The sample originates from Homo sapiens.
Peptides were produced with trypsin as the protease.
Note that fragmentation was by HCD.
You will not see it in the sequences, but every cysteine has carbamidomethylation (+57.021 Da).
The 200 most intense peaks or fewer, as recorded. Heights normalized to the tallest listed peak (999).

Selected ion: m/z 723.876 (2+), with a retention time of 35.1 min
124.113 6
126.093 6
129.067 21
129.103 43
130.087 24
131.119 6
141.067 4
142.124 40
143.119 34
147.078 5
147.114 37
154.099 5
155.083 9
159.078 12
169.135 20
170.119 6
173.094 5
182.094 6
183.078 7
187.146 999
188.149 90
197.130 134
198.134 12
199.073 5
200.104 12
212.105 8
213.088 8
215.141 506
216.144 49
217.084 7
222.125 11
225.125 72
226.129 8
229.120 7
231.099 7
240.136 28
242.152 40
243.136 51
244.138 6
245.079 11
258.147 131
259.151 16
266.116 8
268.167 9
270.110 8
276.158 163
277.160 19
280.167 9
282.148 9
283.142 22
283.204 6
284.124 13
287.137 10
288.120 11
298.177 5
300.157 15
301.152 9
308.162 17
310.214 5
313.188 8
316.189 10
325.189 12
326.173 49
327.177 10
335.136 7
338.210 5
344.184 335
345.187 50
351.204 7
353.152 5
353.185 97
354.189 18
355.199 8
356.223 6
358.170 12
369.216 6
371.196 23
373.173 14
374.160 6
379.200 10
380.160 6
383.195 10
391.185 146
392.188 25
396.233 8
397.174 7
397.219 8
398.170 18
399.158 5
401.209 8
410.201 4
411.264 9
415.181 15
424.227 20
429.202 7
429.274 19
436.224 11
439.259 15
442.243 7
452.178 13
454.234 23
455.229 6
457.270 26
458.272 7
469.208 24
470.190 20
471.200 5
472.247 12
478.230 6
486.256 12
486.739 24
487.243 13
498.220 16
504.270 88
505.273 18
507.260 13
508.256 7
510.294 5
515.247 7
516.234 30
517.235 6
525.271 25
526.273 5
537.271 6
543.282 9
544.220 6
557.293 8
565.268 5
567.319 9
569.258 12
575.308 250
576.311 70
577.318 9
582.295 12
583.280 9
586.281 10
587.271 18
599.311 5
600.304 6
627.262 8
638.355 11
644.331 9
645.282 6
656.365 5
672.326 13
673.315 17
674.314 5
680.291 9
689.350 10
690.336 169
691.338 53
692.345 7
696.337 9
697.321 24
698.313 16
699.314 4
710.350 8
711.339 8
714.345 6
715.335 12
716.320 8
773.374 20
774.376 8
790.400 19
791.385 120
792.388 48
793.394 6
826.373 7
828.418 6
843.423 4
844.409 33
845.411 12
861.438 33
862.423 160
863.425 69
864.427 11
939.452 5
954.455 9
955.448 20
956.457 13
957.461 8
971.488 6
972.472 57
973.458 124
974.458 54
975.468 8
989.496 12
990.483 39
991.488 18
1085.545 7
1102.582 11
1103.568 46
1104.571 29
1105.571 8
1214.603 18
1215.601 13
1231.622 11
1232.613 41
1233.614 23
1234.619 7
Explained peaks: 187.146 (a2), 215.141 (b2), 344.184 (b3), 575.308 (y5), 690.336 (y6), 276.158 (y2), 862.423 (y8), 391.185 (y3), 197.130 (b2-H2O), 258.147 (y2-H2O), 973.458 (y9-NH3), 791.385 (y7), 353.185 (int(EIQ-H2O)), 188.149 (a2 isotope), 504.270 (y4), 225.125 (int(IE-H2O)), 576.311 (y5 isotope), 863.425 (y8 isotope), 972.472 (y9-H2O), 974.458 (y9-NH3 isotope), 691.338 (y6 isotope), 243.136 (int(IE)), 345.187 (b3 isotope), 216.144 (b2 isotope), 326.173 (b3-H2O), 792.388 (y7 isotope), 1103.568 (y10), 129.103 (y1-H2O), 1232.613 (y11), 242.152 (int(IQ)), 990.483 (y9), 147.114 (y1), 844.409 (y8-H2O), 1104.571 (y10 isotope), 457.270 (b4), 392.188 (y3 isotope), 130.087 (y1-NH3), 486.739 (y9-H2O++), 1233.614 (y11 isotope), 371.196 (int(EIQ)), 283.142 (int(QAT-H2O)), 773.374 (y7-H2O), 429.274 (a4), 277.160 (y2 isotope), 991.488 (y9 isotope), 1214.603 (y11-H2O), 505.273 (y4 isotope), 354.189 (int(EIQ-H2O) isotope), 673.315 (y6-NH3), 259.151 (y2-H2O isotope), 439.259 (b4-H2O), 300.157 (int(N(deam)AL)), 373.173 (y3-H2O), 487.243 (y9-H2O++ isotope), 1215.601 (y11-H2O isotope), 672.326 (y6-H2O), 198.134 (b2-H2O isotope), 845.411 (y8-H2O isotope), 486.256 (y4-H2O), 200.104 (int(QA)), 638.355 (b6-H2O), 864.427 (y8 2nd isotope), 245.079 (int(DE)), 288.120 (int(ATN(deam))), 316.189 (a3), 327.177 (b3-H2O isotope), 577.318 (y5 2nd isotope), 301.152 (int(QAT)), 155.083 (int(AT-H2O)), 543.282 (y10-H2O++), 567.319 (b5-H2O), 313.188 (int(IQA)), 557.293 (y5-H2O), 774.376 (y7-H2O isotope), 975.468 (y9-NH3 2nd isotope), 226.129 (int(IE-H2O) isotope), 1105.571 (y10 2nd isotope), 401.209 (int(TN(deam)AL)), 270.110 (int(ATN(deam)-H2O)), 229.120 (int(LD)), 692.345 (y6 2nd isotope), 429.202 (int(ALDE)), 458.272 (b4 isotope), 217.084 (int(TN(deam))), 1234.619 (y11 2nd isotope), 356.223 (int(IEI)), 793.394 (y7 2nd isotope), 374.160 (y3-NH3), 244.138 (int(IE) isotope), 338.210 (int(IEI-H2O)), 173.094 (int(AT)), 656.365 (b6), 199.073 (int(TN(deam)-H2O)), 674.314 (y6-NH3 isotope)
Candidates, best first:
1) TIEIQATN(deam)ALDEK (firm, 99%)
PTMs: deamidation on N8; Chemical formula: C61H103N15O25; Share of listed intensity explained: 82%; Precursor neutral mass: 1445.737 Da